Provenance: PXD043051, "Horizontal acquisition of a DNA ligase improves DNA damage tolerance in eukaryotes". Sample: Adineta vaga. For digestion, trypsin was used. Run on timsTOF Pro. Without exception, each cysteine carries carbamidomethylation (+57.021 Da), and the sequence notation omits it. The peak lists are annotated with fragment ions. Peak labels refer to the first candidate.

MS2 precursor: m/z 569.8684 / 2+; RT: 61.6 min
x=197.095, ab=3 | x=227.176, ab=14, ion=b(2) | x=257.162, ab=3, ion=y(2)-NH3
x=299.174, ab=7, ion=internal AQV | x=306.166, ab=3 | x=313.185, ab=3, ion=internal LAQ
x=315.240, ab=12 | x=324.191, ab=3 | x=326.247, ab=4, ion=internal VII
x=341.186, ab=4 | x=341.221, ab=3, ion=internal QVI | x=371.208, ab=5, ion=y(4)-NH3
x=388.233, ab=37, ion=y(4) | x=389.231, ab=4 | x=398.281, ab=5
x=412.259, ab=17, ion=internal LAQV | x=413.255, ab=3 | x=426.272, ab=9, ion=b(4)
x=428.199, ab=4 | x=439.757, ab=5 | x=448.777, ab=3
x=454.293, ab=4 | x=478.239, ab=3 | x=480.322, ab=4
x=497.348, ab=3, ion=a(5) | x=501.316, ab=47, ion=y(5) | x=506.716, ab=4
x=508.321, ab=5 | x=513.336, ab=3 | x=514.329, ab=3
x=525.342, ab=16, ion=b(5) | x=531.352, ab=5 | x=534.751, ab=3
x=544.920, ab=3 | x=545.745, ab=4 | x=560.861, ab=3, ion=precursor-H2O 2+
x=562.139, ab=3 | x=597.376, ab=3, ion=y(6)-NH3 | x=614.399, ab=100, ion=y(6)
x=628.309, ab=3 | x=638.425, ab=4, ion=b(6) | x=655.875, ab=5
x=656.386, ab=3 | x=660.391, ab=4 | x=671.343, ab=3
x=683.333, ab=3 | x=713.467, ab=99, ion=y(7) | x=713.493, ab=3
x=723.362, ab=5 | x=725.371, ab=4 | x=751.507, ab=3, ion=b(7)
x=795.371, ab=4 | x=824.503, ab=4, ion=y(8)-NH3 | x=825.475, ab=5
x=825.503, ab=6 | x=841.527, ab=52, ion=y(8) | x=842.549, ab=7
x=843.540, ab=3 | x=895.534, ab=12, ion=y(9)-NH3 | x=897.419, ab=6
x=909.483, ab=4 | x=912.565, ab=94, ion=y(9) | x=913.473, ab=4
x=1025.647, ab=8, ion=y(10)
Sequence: LLAQVIIGGVR
Confidence in the match: 0.99
Chemical formula: C52H95N15O13; Explained intensity: 77%; Backbone bonds with an ion: 7 of 10; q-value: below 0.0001; Order not fixed by the main ion series: G8-R11